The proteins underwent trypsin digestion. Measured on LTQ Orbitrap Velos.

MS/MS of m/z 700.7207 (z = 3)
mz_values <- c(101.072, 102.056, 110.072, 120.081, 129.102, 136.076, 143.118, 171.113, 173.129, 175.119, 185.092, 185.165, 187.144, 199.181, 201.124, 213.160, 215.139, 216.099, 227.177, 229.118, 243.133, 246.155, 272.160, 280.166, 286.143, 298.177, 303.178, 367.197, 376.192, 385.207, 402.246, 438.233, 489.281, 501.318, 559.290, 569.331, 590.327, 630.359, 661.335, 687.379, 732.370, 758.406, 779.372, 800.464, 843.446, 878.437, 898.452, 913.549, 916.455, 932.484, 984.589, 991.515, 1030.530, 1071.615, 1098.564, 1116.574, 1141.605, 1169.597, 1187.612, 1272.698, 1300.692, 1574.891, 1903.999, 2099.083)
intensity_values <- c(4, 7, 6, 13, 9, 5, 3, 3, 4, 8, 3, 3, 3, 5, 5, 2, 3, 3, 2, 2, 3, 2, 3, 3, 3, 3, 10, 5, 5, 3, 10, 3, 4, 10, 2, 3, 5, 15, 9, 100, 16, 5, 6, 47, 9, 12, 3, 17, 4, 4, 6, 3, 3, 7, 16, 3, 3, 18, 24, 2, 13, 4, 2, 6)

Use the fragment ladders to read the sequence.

In neutral form, the 3+ precursor at m/z 700.7207 has a mass of 2099.140 Da.

From a start of water plus a proton (19.018), the y ions read from the C-terminal end:
y1 175.119: +156.101 = R
y2 246.155: +71.036 = A
y3 303.178: +57.023 = G
y4 402.246: +99.068 = V
y5 501.318: +99.072 = V
y6 630.359: +129.041 = E
y7 687.379: +57.020 = G
y8 800.464: +113.085 = L/I
y9 913.549: +113.085 = L/I
y10 984.589: +71.040 = A
y11 1071.615: +87.026 = S
The gap from the last y ion to the whole peptide (MH+) is 1028.53, which corresponds to an unresolved gap

The b ions, taken from the N-terminus, build up from a proton (1.007):
b(n) 661.335: +660.328 = an unresolved gap
b(n) 732.370: +71.035 = A
b(n) 916.455: +184.085 = a gap that fits P + S (order open)
b(n) 1116.574: +200.119 = a gap that fits L/I + S, or T + V (order open)
b(n) 1187.612: +71.038 = A
b(n) 1300.692: +113.080 = L/I

Given the precursor mass, the b ion at 916.455 and the y ion at 1071.615 break bonds that are 113.08 apart: L/I

Together the steps give <gap 660.328>A<gap 184.085>LSALLGEVVGAR, with each open stretch written as its mass. L stands for leucine or isoleucine, which have the same mass.

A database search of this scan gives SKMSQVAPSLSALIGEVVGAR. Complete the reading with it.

The gap of 660.328 is SKMSQV, calculated 660.326.
The gap of 184.085 is PS, calculated 184.085.
Whole peptide: calculated 2099.141 Da, measured 2099.140.

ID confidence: secure
Annotation:
y7	687.379
y8	800.464
b12	1187.612
b12-H2O	1169.597
y9	913.549
b11-H2O	1098.564
b7	732.370
y6	630.359
b13	1300.692
y3	303.178
y5	501.318
y4	402.246
b6	661.335
y1	175.119
immonium E	102.056
y11	1071.615
y10	984.589
internal LI-CO	199.181
internal SL	201.124
immonium Q	101.072
b9	916.455
internal SL-CO	173.129
internal PSLSAL	569.331
b9-H2O	898.452
internal VA	171.113
internal VA-CO	143.118
internal PS	185.092
internal GEV	286.143
b11	1116.574
internal PSL	298.177
internal PSLS	385.207
internal SQ	216.099
internal PSL-H2O	280.166
internal LSA	272.160
y2	246.155
internal EV	229.118
a13	1272.698
internal LI	227.177